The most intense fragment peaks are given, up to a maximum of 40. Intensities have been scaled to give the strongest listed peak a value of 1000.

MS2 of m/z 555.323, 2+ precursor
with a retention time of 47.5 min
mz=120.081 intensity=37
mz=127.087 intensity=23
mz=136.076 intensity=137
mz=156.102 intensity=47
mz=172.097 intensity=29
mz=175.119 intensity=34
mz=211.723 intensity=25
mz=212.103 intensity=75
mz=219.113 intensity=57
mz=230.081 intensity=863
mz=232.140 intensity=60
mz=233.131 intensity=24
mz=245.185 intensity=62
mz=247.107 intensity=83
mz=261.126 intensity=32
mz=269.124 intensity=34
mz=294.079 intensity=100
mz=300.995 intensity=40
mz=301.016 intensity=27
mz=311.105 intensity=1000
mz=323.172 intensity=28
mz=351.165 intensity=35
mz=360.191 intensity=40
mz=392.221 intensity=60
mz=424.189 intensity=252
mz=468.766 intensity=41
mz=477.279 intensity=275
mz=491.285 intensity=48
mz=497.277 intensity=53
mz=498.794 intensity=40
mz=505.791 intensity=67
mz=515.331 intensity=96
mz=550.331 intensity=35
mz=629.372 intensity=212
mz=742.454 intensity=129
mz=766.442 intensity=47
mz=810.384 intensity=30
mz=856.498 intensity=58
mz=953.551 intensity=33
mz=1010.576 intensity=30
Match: VGPNLNGLIGR
How sure: near certain, 99%
Modified residues: none
Molecular formula: C48H84N16O14
Monoisotopic mass: 1108.6353 Da
Matched intensity: 26%
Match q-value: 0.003
Fragment matches: [(175.119, "y1"), (232.140, "y2"), (269.124, "int GPN"), (351.165, "b4-NH3"), (468.766, "y9-NH3++"), (477.279, "y9++"), (497.277, "y10-NH3++"), (505.791, "y10++"), (515.331, "y5"), (629.372, "y6"), (742.454, "y7"), (856.498, "y8"), (953.551, "y9"), (1010.576, "y10")]

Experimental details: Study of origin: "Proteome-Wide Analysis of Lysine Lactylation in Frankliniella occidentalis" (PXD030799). The biological material was derived from Frankliniella sp. BIOUG14947-G11. Whole thrips ground in liquid nitrogen, urea lysis, TCA precipitation, trypsin digestion, anti-L-lactyllysine antibody immunoaffinity enrichment; nanoLC reversed-phase C18, 60 min gradient, Orbitrap data-dependent MS/MS (HCD). Sample details: material: whole insect; extract: anti-lactyllysine immunoaffinity enrichment. Digestion: trypsin. Tandem mass spectra were obtained on Q Exactive HF by means of HCD fragmentation.